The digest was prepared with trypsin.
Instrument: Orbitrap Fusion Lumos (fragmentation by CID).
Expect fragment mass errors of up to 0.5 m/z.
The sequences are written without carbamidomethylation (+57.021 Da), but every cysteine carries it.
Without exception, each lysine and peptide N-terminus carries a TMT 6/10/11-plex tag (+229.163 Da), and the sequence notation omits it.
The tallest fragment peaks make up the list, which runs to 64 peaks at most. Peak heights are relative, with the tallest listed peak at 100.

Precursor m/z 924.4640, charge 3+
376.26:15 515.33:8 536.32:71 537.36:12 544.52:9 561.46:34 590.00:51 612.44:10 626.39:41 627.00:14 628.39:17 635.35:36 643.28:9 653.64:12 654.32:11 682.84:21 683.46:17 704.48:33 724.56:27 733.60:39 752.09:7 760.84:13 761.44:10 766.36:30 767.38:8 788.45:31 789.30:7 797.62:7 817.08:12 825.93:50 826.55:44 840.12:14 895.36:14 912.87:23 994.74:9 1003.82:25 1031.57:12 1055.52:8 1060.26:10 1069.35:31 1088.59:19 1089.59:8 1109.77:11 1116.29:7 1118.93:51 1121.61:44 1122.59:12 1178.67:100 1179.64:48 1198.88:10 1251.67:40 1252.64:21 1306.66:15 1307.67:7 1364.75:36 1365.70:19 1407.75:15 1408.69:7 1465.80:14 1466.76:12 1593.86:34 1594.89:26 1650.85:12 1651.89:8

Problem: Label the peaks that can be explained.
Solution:
y1 +K 376.26
y2 +C 536.32
y3 +V 635.35
y4 +M 766.36
y5 +E 895.36
y7 +PE 1121.61
y7^2+ 561.46
y8^2+ +G 590.00
y9 +Q 1306.66
y9^2+ 654.32
y10 +T 1407.75
y10^2+ 704.48
y11^2+ +L 760.84
b3 +VSV 515.33
b4 +L 628.39
b5 +C 788.45
b7 +QD 1031.57
b8 +G 1088.59
b9 +Y 1251.67
b10 +L 1364.75
b10^2+ 682.84
b11 +T 1465.80
b11^2+ 733.60
b12 +Q 1593.86
b12^2+ 797.62
b13 +G 1650.85
b13^2+ 825.93
b16^2+ +PEE 1003.82
b17^2+ +M 1069.35
b18^2+ +V 1118.93
b19^2+ +C 1198.88
y11-H2O^2+ 752.09
b11-H2O^2+ 724.56
b13-H2O^2+ 817.08
b16-H2O^2+ 994.74
b17-H2O^2+ 1060.26
b18-H2O^2+ 1109.77
y8 or y18^2+ 1178.67
y2 isotope 537.36
y4 isotope 767.38
b5 isotope 789.30
b8 isotope 1089.59
y7 isotope 1122.59
b9 isotope 1252.64
y9 isotope 1307.67
b10 isotope 1365.70
y10 isotope 1408.69
b11 isotope 1466.76
b12 isotope 1594.89
b13 isotope 1651.89

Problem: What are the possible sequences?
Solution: VSVLCQDGYLTQGPEEMVCK
Conf.: almost certain
Other contenders: -

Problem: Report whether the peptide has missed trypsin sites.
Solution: None present.

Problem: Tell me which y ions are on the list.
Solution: y1, y2, y3, y4, y5, y7, y8, y9, y10 and y11.

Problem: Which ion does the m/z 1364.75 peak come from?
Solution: The peak at m/z 1364.75 belongs to b10, i.e. the first 10 residues (VSVLCQDGYL), charge 1+.